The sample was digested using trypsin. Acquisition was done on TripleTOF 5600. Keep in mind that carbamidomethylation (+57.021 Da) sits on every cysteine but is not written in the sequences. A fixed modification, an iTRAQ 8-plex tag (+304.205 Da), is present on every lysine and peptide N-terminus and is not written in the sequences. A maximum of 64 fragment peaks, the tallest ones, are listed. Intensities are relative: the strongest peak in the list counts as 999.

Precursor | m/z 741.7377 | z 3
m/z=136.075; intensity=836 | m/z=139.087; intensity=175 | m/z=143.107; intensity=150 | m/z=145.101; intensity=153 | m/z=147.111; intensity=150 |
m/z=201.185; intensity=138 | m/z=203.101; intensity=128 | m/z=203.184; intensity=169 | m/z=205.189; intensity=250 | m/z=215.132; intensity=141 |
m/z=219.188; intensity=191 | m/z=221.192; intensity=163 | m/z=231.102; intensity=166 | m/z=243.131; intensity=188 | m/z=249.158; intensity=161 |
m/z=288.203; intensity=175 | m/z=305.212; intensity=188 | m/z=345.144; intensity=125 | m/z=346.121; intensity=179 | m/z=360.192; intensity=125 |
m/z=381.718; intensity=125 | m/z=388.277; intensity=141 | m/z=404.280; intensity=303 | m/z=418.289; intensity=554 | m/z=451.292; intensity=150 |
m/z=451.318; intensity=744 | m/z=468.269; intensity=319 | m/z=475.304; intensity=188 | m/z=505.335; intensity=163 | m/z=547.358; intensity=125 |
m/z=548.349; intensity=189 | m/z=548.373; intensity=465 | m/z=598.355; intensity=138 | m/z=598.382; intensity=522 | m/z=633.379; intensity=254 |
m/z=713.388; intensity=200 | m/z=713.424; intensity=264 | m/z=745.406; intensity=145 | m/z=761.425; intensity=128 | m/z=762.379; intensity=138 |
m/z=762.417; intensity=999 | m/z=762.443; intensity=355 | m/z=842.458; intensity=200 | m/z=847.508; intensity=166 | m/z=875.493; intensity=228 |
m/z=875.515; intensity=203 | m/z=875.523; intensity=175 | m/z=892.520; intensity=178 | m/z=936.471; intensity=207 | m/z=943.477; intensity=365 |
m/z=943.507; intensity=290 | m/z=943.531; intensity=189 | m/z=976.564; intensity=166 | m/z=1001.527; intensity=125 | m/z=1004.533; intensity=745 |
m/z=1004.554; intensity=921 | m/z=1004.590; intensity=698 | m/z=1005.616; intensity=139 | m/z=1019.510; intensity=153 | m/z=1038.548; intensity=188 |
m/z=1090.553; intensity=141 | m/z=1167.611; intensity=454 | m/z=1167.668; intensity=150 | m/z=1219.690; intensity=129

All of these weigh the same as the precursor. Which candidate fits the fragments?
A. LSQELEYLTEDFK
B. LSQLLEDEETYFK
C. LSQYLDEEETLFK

Answer: A (LSQELEYLTEDFK). Per candidate, the matched b and y ions number 12 for A, 5 for B and 5 for C.

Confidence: 99%
Peak annotations:
136.075 imm. Y
305.212 cleaved tag
346.121 int. TED
418.289 b1
451.318 y1
505.335 b2
598.382 y2
633.379 b3
713.424 y3
745.406 b4-17
762.417 b4
842.458 y4
875.515 b5
943.507 y5
976.564 a6
1004.554 b6
1167.611 b7